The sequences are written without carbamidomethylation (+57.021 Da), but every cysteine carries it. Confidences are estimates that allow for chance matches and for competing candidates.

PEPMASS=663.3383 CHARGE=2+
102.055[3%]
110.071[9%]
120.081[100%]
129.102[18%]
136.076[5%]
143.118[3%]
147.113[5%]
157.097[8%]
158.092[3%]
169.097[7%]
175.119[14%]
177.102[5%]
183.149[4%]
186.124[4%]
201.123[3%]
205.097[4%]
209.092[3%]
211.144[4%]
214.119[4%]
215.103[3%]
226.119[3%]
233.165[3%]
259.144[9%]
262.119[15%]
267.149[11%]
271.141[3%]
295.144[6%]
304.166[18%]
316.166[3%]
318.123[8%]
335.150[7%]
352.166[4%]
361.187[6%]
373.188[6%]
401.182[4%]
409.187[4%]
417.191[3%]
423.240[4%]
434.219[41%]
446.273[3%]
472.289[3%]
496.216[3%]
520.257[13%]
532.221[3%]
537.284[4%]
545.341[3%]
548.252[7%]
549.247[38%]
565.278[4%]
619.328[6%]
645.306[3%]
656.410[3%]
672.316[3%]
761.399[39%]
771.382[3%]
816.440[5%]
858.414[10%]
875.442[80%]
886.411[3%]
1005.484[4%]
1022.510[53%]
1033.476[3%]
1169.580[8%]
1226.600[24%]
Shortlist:
  VGFFNVLDVCR - almost certain, 99%
Modified residues: only the fixed ones | Calculated mass: 1324.6598 Da | Error: +1.7 ppm | Explained intensity: 81% | Order taken from the database: V6-L7
Fragment annotation:
120.081,imm(F)
129.102,a2
157.097,b2
158.092,y1-NH3
175.119,y1
177.102,int(GF-CO)
186.124,int(NV-CO)
205.097,int(GF)
214.119,int(NV)
215.103,int(DV)
262.119,int(FN)
267.149,int(FF-CO)
295.144,int(FF)
304.166,b3
318.123,y2-NH3
335.150,y2
352.166,int(GFF)
361.187,int(FNV)
409.187,int(FFN)
417.191,y3-NH3
434.219,y3
532.221,y4-NH3
537.284,a5
548.252,b5-NH3
549.247,y4
565.278,b5
645.306,y5-NH3
761.399,y6
858.414,y7-NH3
875.442,y7
1005.484,y8-NH3
1022.510,y8
1169.580,y9
1226.600,y10

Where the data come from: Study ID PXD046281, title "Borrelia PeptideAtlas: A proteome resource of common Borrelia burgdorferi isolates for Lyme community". This sample is of Borreliella burgdorferi origin. Experimental condition: run type: fraction series; strain: B31-5A4; extract: total proteome, high pH reversed-phase fractionation; fraction: fraction 11.